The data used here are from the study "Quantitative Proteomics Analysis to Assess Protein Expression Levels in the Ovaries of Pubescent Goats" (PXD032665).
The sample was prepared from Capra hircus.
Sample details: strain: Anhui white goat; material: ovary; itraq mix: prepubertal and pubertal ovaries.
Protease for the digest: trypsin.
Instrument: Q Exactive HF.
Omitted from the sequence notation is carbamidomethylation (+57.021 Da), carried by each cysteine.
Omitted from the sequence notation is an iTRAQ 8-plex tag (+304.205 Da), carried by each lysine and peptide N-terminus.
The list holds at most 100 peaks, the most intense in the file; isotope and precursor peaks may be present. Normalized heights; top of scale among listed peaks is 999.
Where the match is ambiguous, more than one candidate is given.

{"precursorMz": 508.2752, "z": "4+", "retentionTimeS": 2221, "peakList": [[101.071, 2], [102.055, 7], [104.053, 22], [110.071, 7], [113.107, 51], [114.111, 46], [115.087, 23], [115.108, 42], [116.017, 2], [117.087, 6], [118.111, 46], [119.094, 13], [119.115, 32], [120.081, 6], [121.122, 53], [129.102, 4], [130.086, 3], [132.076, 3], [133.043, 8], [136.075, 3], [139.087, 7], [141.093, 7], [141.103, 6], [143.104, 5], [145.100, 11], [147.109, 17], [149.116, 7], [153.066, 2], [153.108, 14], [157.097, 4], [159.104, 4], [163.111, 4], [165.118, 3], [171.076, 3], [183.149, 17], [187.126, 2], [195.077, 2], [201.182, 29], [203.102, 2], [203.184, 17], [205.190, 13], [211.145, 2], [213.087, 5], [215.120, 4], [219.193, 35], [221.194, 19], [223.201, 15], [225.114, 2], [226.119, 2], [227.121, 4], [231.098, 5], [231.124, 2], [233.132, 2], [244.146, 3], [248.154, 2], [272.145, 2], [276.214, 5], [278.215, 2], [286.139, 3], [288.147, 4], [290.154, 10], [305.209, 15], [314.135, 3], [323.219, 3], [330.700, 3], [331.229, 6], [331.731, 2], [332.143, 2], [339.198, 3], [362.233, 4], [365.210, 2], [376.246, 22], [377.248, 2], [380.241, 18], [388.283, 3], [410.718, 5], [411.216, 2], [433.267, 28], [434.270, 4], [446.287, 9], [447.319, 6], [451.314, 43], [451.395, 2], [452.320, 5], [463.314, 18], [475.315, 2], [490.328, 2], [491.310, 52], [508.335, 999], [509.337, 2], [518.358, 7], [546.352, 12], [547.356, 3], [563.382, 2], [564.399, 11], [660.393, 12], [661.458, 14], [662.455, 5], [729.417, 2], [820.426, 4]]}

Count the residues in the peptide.
The peptide has 13 residues.

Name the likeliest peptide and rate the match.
{"AGLNCSTETMPIK": "near certain, 99%"}

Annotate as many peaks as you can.
102.055 (immonium E) | 104.053 (immonium M) | 113.107 (reporter ion) | 114.111 (reporter ion) | 115.108 (reporter ion) | 118.111 (reporter ion) | 119.115 (reporter ion) | 121.122 (reporter ion) | 133.043 (immonium C(cam)) | 305.209 (whole tag) | 314.135 (internal TET-H2O) | 331.229 (y3(2+)) | 331.731 (y3(2+) isotope) | 332.143 (internal TET) | 376.246 (b1) | 377.248 (b1 isotope) | 433.267 (b2) | 434.270 (b2 isotope) | 451.314 (y1) | 452.320 (y1 isotope) | 518.358 (a3) | 546.352 (b3) | 547.356 (b3 isotope) | 564.399 (y2) | 660.393 (b4) | 661.458 (y3) | 662.455 (y3 isotope) | 820.426 (b5)

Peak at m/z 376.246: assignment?
The ion at m/z 376.246 is b1, corresponding to the first residue (A), charge 1+.

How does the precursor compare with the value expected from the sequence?
Taking 508.2772 as the calculated m/z, the error equals -4.0 ppm.

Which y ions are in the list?
y1, y2 and y3.

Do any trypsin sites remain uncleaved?
No site was missed.